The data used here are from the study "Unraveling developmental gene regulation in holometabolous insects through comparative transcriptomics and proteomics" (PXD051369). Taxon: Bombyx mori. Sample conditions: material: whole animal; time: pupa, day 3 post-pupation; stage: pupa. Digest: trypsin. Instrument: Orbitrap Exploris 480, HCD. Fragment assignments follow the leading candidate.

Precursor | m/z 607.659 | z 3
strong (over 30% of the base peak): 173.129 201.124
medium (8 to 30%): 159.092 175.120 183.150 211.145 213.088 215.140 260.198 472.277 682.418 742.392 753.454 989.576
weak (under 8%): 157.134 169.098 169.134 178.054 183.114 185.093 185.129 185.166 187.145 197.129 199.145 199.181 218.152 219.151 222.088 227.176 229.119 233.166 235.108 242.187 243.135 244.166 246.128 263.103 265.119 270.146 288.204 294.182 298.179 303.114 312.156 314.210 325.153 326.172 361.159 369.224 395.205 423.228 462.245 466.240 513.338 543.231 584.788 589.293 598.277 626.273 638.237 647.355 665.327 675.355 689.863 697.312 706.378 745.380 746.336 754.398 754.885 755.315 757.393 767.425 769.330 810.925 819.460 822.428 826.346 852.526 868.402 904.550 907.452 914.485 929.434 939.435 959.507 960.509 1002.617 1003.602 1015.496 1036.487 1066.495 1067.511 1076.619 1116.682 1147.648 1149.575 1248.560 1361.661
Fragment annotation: y2 (260.20), y4 (472.28), y6 (682.42), y7 (753.45), y8 (852.53), y9 (989.58), y10 (1076.62), y11 (1147.65), y13^2 (689.86), y15^2 (810.93), b2 (201.12), b3 (314.21), b13^2 (675.36), y2-18 (242.19), y14-18^2 (745.38), b2-18 (183.11), a2 (173.13), internal AP (169.10), internal PL-28 (183.15), internal PD-28 (185.09), internal LL-28 (199.18), internal PL (211.15), internal PD (213.09), internal LE-28 (215.14), internal LL (227.18), internal DL (229.12), internal LE (243.14), internal C(cam)AA (303.11), internal LPD (326.17), internal ASHV (395.21), internal PLPD (423.23)
Ranked matches:
  SLLEC(cam)AASHVAPLPDLK, 99%
Formula: C80H133N21O25S
Cleavages seen: 11 of 16